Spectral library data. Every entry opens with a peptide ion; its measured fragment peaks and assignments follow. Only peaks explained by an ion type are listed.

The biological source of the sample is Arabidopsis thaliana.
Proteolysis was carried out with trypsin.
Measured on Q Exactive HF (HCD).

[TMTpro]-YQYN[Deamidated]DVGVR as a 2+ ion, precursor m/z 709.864
[112.087, 7] imm(R-NH3)
[136.075, 9] imm(Y)
[157.096, 5] int(VG)
[158.092, 12] y1-NH3
[175.118, 47] y1
[257.160, 5] y2-NH3
[305.213, 41] cleaved tag
[314.181, 9] y3-NH3
[331.207, 6] y3
[413.249, 7] y4-NH3
[430.276, 100] y4
[440.279, 4] a1
[468.276, 15] b1
[528.274, 5] y5-NH3
[545.303, 75] y5
[596.334, 17] b2
[642.317, 5] y6-H2O
[643.304, 4] y6-NH3
[660.328, 21] y6
[759.395, 6] b3
[823.395, 5] y7
[874.418, 7] b4
[951.457, 4] y8
[989.449, 13] b5
[1244.604, 5] b8
Probability: 99%

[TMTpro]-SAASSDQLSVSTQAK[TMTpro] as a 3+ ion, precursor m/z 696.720
[101.071, 10] imm(Q)
[305.214, 27] cleaved tag
[331.125, 5] int(SDQ)
[364.252, 6] a1
[392.246, 46] b1
[451.320, 100] y1
[463.283, 15] b2
[522.358, 44] y2
[534.321, 39] b3
[603.342, 6] b4-H2O
[621.353, 24] b4
[633.389, 7] y3-NH3
[650.415, 12] y3
[690.369, 6] b5-H2O
[708.384, 16] b5
[751.464, 9] y4
[823.411, 27] b6
[838.495, 17] y5
[951.469, 23] b7
[1133.574, 7] b9-H2O
Probability: 99%

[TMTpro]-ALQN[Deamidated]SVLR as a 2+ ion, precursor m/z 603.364
[101.072, 4] imm(Q)
[112.087, 6] imm(R-NH3)
[158.093, 11] y1-NH3
[175.119, 50] y1
[187.108, 5] int(SV)
[271.177, 16] y2-NH3
[288.203, 7] y2
[305.215, 17] cleaved tag
[348.257, 6] a1
[376.252, 17] b1
[456.294, 4] y4-H2O
[457.275, 3] y4-NH3
[474.304, 100] y4
[489.336, 10] b2
[571.322, 6] y5-H2O
[572.302, 5] y5-NH3
[589.332, 22] y5
[617.395, 5] b3
[717.388, 2] y6
[732.422, 8] b4
[801.442, 3] b5-H2O
[819.453, 7] b5
[830.473, 2] y7
[918.527, 2] b6
Probability: 99%

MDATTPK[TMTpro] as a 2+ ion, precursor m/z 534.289
[104.053, 17] imm(M)
[145.097, 2] int(AT-CO)
[155.082, 3] int(AT-H2O)
[159.076, 4] int(DA-CO)
[173.092, 3] int(AT)
[175.108, 2] int(TT-CO)
[185.092, 17] int(TT-H2O)
[187.071, 6] int(DA)
[203.102, 2] int(TT)
[219.080, 11] a2
[247.075, 51] b2
[270.109, 13] int(DAT-H2O)
[288.119, 4] int(DAT)
[305.214, 9] cleaved tag
[318.112, 16] b3
[401.149, 8] b4-H2O
[451.320, 36] y1
[502.197, 2] b5-H2O
[548.373, 100] y2
[631.407, 2] y3-H2O
[649.420, 8] y3
[750.468, 3] y4
Probability: 98%